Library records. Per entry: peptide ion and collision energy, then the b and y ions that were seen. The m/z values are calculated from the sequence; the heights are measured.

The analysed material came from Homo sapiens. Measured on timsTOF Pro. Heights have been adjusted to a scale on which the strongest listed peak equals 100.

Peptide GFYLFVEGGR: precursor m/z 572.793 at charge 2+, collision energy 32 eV
940.489; 23% [y8]
777.425; 50% [y7]
664.341; 100% [y6]
517.273; 47% [y5]
481.245; 9% [b4]
418.204; 25% [y4]
368.160; 18% [b3]
289.162; 28% [y3]
205.097; 14% [b2]

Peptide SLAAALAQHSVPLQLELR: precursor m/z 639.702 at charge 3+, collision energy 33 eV
1390.780; 26% [y12]
1319.743; 30% [y11]
1191.684; 6% [y10]
1054.625; 47% [y9]
967.594; 98% [y8]
868.525; 100% [y7]
863.473; 48% [b9]
858.991; 56% [y16^2]
823.473; 73% [y15^2]
815.452; 57% [b16^2]
787.954; 82% [y14^2]
771.472; 51% [y6]
752.436; 25% [y13^2]
750.930; 68% [b15^2]
695.894; 94% [y12^2]
694.388; 45% [b14^2]
658.388; 82% [y5]
596.346; 84% [y10^2]
573.817; 69% [b12^2]
530.330; 61% [y4]
434.766; 64% [y7^2]
414.235; 30% [b5]
386.240; 70% [y6^2]
343.198; 87% [b4]
288.203; 57% [y2]
272.160; 43% [b3]

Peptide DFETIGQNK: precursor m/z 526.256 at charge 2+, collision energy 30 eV
789.410; 67% [y7]
660.367; 100% [y6]
559.320; 71% [y5]
446.236; 74% [y4]
392.145; 64% [b3]
389.214; 71% [y3]
263.103; 74% [b2]

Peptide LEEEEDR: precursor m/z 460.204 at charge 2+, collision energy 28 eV
806.316; 100% [y6]
677.274; 34% [y5]
548.231; 43% [y4]
419.188; 38% [y3]
290.146; 40% [y2]

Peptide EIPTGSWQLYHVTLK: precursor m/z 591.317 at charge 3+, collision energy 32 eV
1432.758; 17% [y12]
1001.578; 22% [y8]
899.426; 23% [b8]
873.519; 32% [y7]
771.367; 26% [b7]
765.409; 100% [y13^2]
760.435; 22% [y6]
716.883; 48% [y12^2]
706.354; 26% [b12^2]
666.359; 86% [y11^2]
637.848; 44% [y10^2]
597.372; 65% [y5]
460.313; 28% [y4]
361.245; 77% [y3]
260.197; 32% [y2]
243.134; 38% [b2]

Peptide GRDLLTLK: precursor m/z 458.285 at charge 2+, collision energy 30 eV
769.457; 53% [b7]
702.440; 52% [y6]
656.373; 100% [b6]
555.325; 90% [b5]
442.241; 94% [b4]
329.157; 81% [b3]

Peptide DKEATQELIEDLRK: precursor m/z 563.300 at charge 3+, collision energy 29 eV
1015.578; 22% [y8]
915.442; 40% [b8]
886.536; 26% [y7]
802.358; 29% [b7]
773.452; 60% [y6]
722.886; 45% [y12^2]
673.315; 29% [b6]
660.367; 56% [y5]
658.364; 100% [y11^2]
622.846; 57% [y10^2]
545.257; 44% [b5]
531.325; 26% [y4]
508.293; 56% [y8^2]
458.225; 37% [b8^2]
444.209; 38% [b4]
416.298; 34% [y3]
401.682; 38% [b7^2]
387.229; 58% [y6^2]

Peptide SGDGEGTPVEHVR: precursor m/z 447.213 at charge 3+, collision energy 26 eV
1023.522; 7% [y9]
894.479; 39% [y8]
837.458; 31% [y7]
736.410; 100% [y6]
639.357; 96% [y5]
604.221; 67% [b7]
540.289; 65% [y4]
446.152; 62% [b5]
419.233; 72% [y7^2]
411.246; 51% [y3]
368.709; 62% [y6^2]
274.187; 27% [y2]
260.088; 79% [b3]

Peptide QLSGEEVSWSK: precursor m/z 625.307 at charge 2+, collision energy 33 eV
1121.547; 37% [y10]
1008.463; 54% [y9]
921.431; 37% [y8]
735.367; 37% [y6]
644.289; 40% [b6]
606.325; 100% [y5]
507.256; 31% [y4]

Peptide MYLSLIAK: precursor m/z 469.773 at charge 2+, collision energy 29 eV
807.497; 47% [y7]
644.434; 100% [y6]
531.350; 44% [y5]
444.318; 46% [y4]
331.234; 41% [y3]
295.111; 35% [b2]
218.150; 66% [y2]

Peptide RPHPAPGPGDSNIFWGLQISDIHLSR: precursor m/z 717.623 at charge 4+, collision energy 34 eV
1296.644; 15% [b13]
1238.685; 28% [y11]
1183.560; 38% [b12]
1181.664; 36% [y10]
1155.087; 43% [y21^2]
1068.580; 58% [y9]
943.500; 38% [y16^2]
940.521; 100% [y8]
867.458; 54% [b9]
843.910; 28% [b16^2]
827.437; 19% [y7]
815.400; 39% [b15^2]
786.420; 76% [y13^2]
740.405; 69% [y6]
722.360; 75% [b14^2]
713.384; 44% [b7]
712.886; 53% [y12^2]
648.826; 53% [b13^2]
625.378; 47% [y5]
619.846; 72% [y11^2]
592.284; 98% [b12^2]
591.336; 70% [y10^2]
559.310; 57% [b5]
535.262; 85% [b11^2]
534.793; 84% [y9^2]
512.294; 73% [y4]
375.235; 68% [y3]
357.196; 68% [b7^2]
254.161; 89% [b2]

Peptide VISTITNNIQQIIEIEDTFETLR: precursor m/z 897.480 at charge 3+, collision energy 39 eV
1478.774; 56% [y12]
1365.690; 10% [y11]
1325.742; 40% [b12]
1252.606; 69% [y10]
1123.563; 49% [y9]
1084.600; 56% [b10]
1010.479; 65% [y8]
956.541; 65% [b9]
881.436; 85% [y7]
843.457; 22% [b8]
766.409; 94% [y6]
665.362; 56% [y5]
518.293; 91% [y4]
514.324; 100% [b5]